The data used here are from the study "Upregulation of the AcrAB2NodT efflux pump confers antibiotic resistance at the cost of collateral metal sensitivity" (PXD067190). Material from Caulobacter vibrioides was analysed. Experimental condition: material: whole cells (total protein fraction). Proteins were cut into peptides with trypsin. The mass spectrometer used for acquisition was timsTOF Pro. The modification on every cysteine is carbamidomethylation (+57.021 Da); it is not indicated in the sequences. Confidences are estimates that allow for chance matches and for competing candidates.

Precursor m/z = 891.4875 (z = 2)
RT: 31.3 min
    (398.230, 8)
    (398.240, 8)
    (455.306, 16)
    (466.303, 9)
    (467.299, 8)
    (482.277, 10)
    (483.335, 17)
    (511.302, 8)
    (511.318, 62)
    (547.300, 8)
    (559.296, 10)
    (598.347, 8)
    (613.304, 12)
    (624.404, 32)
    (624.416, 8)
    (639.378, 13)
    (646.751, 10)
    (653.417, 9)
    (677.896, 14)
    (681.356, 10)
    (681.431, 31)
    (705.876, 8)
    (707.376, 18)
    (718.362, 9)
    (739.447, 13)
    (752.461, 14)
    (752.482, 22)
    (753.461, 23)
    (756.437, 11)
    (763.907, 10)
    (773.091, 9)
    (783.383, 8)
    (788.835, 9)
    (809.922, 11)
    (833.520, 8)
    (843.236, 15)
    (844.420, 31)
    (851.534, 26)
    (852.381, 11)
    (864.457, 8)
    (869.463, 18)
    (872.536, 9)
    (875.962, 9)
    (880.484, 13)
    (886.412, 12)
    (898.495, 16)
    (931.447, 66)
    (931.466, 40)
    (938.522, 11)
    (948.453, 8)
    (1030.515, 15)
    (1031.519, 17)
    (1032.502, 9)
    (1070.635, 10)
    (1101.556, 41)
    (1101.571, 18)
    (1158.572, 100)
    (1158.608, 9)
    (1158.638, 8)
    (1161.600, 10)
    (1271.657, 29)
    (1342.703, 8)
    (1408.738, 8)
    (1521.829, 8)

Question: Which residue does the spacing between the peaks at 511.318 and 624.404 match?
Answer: Gap: 113.086 | Match: leucine or isoleucine (L/I) | Residue mass: 113.084

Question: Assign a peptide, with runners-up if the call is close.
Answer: AALLAALGAVSDAVNQAAR
How sure: probable

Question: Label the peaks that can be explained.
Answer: y(12) = 1158.572, b(6) = 511.318, y(9) = 931.466, b(7) = 624.404, b(8) = 681.431, y(8) = 844.420, y(13) = 1271.657, b(10) = 851.534, y(15)^2 = 707.376, y(11) = 1101.571, y(10) isotope = 1031.519, y(10) = 1030.515, b(9) = 752.461, y(16)^2 = 763.907, y(5) = 559.296, y(14) = 1342.703, b(10)-H2O = 833.520

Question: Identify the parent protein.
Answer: Cobyric acid synthase (cobQ, Q9A7H2), residues 437 to 455.